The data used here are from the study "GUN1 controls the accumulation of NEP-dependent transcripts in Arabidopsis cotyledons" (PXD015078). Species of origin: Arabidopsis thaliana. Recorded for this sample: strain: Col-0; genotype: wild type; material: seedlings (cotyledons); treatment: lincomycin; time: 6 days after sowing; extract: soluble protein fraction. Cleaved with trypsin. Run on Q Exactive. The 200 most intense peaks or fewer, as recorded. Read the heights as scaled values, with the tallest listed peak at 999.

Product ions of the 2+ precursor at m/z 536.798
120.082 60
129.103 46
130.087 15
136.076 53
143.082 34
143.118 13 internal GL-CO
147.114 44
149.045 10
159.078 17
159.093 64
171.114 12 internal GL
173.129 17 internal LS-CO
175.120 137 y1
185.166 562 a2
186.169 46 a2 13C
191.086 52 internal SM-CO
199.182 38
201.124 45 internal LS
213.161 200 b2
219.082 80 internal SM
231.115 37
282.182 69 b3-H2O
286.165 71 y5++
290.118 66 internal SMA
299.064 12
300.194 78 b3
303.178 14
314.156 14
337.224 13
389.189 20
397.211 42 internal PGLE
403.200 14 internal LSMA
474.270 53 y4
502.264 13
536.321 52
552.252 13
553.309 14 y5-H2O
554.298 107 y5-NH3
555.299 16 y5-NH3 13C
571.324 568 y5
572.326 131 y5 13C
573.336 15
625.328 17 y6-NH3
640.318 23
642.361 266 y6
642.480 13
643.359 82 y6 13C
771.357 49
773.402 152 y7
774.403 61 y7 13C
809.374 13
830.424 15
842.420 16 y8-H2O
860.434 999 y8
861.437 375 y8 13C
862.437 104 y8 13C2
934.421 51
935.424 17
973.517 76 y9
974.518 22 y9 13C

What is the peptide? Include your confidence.
VLSMAPGLER (99%)

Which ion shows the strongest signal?
At m/z 860.434 the ion is y8, which denotes the last 8 residues (SMAPGLER), charge 1+.

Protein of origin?
ATP sulfurylase 1, chloroplastic (APS1, Q9LIK9), residues 373 to 382; the same sequence is also encoded elsewhere (other genes: 5).